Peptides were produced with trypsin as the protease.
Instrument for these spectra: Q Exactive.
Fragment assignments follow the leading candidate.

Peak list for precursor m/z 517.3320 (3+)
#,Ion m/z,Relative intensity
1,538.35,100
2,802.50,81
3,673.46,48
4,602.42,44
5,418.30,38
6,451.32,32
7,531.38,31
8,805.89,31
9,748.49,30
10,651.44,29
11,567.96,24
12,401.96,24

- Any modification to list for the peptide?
  Yes; a TMTpro tag on the N-terminus and a TMTpro tag on K9.

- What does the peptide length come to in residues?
  Length: 9 residues.

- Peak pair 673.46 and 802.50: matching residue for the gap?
  The gap is 129.04, which matches glutamate (E), residue mass 129.04.

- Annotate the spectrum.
  418.30 -> b1; 451.32 -> y1; 531.38 -> b2; 538.35 -> y2; 602.42 -> b3; 651.44 -> y3; 673.46 -> b4; 748.49 -> y4; 802.50 -> b5

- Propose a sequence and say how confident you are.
    (tmtpro)-LLAAEPLSK(tmtpro) | 99%

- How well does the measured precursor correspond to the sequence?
  The deviation from the calculated m/z of 517.3318 is +0.4 ppm.